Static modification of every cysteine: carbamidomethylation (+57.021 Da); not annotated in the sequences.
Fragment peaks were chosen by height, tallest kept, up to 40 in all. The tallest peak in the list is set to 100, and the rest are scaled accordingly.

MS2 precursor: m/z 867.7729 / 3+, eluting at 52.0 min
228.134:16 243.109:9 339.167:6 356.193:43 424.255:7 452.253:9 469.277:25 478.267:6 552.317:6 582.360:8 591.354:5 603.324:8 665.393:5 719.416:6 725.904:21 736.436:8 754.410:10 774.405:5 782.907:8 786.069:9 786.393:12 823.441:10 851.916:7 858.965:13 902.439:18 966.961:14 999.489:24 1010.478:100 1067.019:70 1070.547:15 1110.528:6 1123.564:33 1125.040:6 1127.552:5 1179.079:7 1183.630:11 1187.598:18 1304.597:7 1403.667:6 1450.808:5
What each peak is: 603.324 [y5] | 1304.597 [y11] | 1403.667 [y12] | 851.916 [y15 2+] | 902.439 [y16 2+] | 966.961 [y17 2+] | 1010.478 [y18 2+] | 1067.019 [y19 2+] | 1123.564 [y20 2+] | 1187.598 [y21 2+] | 228.134 [b2] | 356.193 [b3] | 469.277 [b4] | 582.360 [b5] | 1179.079 [y21-NH3 2+] | 339.167 [b3-NH3] | 452.253 [b4-NH3] | 243.109 [internal-NQ]
Best hit: INQLISETEAVVTNELEDGDRQK (prob. 90%)
Elemental formula: C108H181N31O43
Monoisotopic mass: 2600.2930 Da
Error: +1.5 ppm
Intensity explained: 67%
Precursor neutral mass: 2600.297 Da
Order not fixed by the main ion series: I1-N2, E9-V11, T13-D18, G19-K23

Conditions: Conditions of this sample: run type: standard. Precursors were fragmented using HCD. These are synthetic peptides, not a digest.